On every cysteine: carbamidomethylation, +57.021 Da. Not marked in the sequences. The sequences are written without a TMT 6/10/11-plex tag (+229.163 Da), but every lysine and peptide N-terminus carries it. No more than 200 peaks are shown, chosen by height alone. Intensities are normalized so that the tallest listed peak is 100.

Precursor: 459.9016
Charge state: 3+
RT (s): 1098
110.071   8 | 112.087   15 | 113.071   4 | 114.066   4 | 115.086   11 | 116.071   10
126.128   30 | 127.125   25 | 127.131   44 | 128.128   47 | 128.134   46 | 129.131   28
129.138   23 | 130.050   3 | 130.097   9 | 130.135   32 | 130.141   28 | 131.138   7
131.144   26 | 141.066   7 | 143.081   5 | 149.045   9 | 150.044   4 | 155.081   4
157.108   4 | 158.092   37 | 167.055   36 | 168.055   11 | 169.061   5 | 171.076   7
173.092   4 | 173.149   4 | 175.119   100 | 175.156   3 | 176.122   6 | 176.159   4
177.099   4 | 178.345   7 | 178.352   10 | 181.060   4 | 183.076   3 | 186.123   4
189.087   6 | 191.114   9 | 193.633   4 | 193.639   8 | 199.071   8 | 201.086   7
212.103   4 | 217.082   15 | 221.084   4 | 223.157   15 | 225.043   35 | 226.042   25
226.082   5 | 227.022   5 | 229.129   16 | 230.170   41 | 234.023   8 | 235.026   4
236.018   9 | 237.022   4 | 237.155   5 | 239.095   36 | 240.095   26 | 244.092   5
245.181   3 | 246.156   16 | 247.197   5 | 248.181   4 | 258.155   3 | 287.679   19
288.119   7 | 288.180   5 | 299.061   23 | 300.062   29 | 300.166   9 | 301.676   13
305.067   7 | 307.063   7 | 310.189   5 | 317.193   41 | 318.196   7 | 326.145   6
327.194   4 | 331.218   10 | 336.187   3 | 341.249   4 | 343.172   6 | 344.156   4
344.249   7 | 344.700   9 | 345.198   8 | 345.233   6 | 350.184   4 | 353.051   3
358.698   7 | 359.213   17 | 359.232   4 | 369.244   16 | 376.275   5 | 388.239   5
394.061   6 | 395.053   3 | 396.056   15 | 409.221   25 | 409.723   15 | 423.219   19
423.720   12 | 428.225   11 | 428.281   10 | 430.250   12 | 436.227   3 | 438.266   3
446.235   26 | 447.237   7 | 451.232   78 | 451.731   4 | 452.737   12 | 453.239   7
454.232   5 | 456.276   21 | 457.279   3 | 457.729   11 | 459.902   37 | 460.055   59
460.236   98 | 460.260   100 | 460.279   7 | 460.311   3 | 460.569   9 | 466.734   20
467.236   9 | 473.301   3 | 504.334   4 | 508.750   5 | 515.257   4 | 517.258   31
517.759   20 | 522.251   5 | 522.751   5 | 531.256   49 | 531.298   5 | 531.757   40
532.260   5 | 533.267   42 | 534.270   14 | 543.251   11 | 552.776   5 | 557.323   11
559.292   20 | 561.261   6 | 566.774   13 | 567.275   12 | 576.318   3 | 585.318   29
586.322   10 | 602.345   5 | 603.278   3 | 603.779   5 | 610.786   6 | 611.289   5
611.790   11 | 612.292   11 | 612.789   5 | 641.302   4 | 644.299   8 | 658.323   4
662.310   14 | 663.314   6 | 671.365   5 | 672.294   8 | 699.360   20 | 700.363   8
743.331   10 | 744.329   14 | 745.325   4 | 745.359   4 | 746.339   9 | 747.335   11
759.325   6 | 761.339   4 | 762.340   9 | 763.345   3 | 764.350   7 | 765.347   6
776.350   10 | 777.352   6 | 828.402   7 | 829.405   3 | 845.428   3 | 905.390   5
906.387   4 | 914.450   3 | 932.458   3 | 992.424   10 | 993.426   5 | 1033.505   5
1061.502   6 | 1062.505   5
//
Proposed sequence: RSENESEAAR
Conf.: 99%
PTMs: only the fixed ones
Precursor error: -1.3 ppm
Fragment annotation: 175.119 -> y1, 531.256 -> b7^2, 128.128 -> reporter ion, 128.134 -> reporter ion, 127.131 -> reporter ion, 533.267 -> y5, 230.170 -> whole tag, 317.193 -> y3, 531.757 -> b7^2 13C, 158.092 -> y1-17, 459.902 -> prec^3, 130.135 -> reporter ion, 126.128 -> reporter ion, 585.318 -> b3-17, 130.141 -> reporter ion, 129.131 -> reporter ion, 446.235 -> y4, 131.144 -> reporter ion, 127.125 -> reporter ion, 129.138 -> reporter ion, 456.276 -> b2-17, 699.360 -> b4-17, 466.734 -> b6^2, 423.219 -> b5^2, 246.156 -> y2, 229.129 -> y2-17, 112.087 -> imm(R-17), 534.270 -> y5 13C, 662.310 -> y6, 566.774 -> b8^2, 301.676 -> b3^2, 423.720 -> b5^2 13C, 567.275 -> b8^2 13C, 428.225 -> y4-18, 457.729 -> b6-18^2, 992.424 -> y9, 586.322 -> b3-17 13C, 776.350 -> y7, 300.166 -> y3-17, 467.236 -> b6^2 13C, 193.639 -> b1^2, 644.299 -> y6-18, 700.363 -> b4-17 13C, 131.138 -> reporter ion, 288.119 -> internal SEA, 358.698 -> b4^2, 318.196 -> y3 13C, 447.237 -> y4 13C, 828.402 -> b5-17, 1061.502 -> b7, 176.122 -> y1 13C, 777.352 -> y7 13C, 663.314 -> y6 13C, 759.325 -> y7-17, 532.260 -> b7^2 13C2, 602.345 -> b3, 522.251 -> b7-18^2, 1062.505 -> b7 13C, 1033.505 -> a7, 905.390 -> y8, 522.751 -> b7-18^2 13C, 993.426 -> y9 13C, 237.155 -> b2^2, 906.387 -> y8 13C, 350.184 -> b4-17^2, 515.257 -> y5-18, 157.108 -> y1-18, 457.279 -> b2-17 13C, 932.458 -> b6, 829.405 -> b5-17 13C, 914.450 -> b6-18, 473.301 -> b2, 845.428 -> b5

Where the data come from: Species in the dataset: Homo sapiens and Mus musculus. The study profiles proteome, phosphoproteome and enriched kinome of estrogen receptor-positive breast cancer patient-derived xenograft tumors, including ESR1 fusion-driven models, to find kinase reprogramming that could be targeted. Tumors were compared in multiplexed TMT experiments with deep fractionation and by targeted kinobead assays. Conditions of this sample: material: patient-derived xenograft tumor; clinical group: ER-positive breast cancer; fraction: 04. The proteins were cleaved with trypsin. Measured on LTQ Orbitrap (HCD).